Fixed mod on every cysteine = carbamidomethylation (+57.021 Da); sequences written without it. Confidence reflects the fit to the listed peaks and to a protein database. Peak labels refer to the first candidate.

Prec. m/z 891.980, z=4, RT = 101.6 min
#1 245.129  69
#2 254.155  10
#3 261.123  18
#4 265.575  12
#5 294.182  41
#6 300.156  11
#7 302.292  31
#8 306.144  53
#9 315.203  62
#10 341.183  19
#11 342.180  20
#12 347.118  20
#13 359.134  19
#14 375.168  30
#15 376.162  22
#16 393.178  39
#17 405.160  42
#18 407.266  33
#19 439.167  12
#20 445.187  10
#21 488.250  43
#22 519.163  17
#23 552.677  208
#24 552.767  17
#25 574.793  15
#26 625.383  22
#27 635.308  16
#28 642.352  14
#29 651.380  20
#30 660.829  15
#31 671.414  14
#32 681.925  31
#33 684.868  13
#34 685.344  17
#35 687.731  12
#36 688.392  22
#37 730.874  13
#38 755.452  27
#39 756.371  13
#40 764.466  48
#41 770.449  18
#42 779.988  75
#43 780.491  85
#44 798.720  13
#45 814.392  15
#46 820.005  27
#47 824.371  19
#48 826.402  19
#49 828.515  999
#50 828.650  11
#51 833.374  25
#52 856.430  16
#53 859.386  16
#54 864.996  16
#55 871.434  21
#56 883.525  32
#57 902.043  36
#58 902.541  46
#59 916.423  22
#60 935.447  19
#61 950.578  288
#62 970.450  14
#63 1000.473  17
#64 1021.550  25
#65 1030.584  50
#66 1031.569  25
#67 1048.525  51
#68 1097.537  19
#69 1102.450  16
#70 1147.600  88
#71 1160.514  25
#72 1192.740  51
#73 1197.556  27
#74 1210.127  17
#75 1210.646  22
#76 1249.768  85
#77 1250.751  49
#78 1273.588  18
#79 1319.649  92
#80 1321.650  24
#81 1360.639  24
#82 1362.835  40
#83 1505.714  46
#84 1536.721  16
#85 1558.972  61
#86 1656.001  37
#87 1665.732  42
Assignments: y3 +PAK (315.20); y7 (770.45); y8 +L (883.53); y11 +PLV (1192.74); y12 +G (1249.77); y12 2+ (625.38); y13 +L (1362.84); y13 2+ (681.93); y15 +PV (1558.97); y15 2+ (779.99); y16 +P (1656.00); y16 2+ (828.52); y16 3+ (552.68); y17 2+ +F (902.04); y18 2+ +P (950.58); y19 2+ +C (1030.58); b3 +SAF (306.14); b4 +S (393.18); b6 +LE (635.31); b9 +DGK (935.45); b10 +L (1048.53); b11 +V (1147.60); b13 +GD (1319.65); b14 +W (1505.71); b15 +C (1665.73); b15 2+ (833.37); y16-NH3 2+ (820.01); b4-H2O (375.17); b5-H2O (488.25); b15-H2O 2+ (824.37); int PF (245.13); int PPV (294.18); int PFP (342.18); int WC (347.12); int GDW (359.13); int CPF (405.16); int PPVL (407.27); int GDWC (519.16); y15 2+ M+1 (780.49); y17 2+ M+1 (902.54)
Candidates, best first:
1. SAFSLEDGKLVGDWCPFPPVLGPLVLGRLEPAK | 99%
Elemental formula: C166H258N40O45S; Intensity explained: 77%; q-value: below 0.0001; Organism: Ectocarpus siliculosus

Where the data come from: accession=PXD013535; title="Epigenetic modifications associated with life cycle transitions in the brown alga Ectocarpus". Taxonomy: Ectocarpus siliculosus. Experimental condition: strain: Ec32; material: histones from isolated nuclei; extract: acid-extracted histones, SDS-PAGE gel band, protease digest. Digest: trypsin. MS instrument: Q Exactive HF-X | fragmentation: HCD.